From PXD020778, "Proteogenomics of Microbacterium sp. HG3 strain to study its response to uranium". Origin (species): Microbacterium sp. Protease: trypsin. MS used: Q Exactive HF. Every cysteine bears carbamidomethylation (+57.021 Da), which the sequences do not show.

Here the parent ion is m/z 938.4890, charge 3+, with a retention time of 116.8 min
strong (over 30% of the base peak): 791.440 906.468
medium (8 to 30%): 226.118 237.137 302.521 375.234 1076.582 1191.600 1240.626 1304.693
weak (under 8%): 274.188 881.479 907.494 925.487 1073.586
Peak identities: 274.188 -> y2 +VR, 375.234 -> y3 +T, 791.440 -> y7, 906.468 -> y8 +D, 1076.582 -> y10 +GL, 1191.600 -> y11 +D, 1304.693 -> y12 +L, 226.118 -> internal PGA
Suggested sequence: ALPGATVSTPVAWEELDGLDPTAFTVR [0.90]
Mods: none; Elemental formula: C127H197N31O41; Error: +6.0 ppm; Matched intensity: 78%; Stretches of unproven order: A1-E15, G18-L19, P21-F24, V26-R27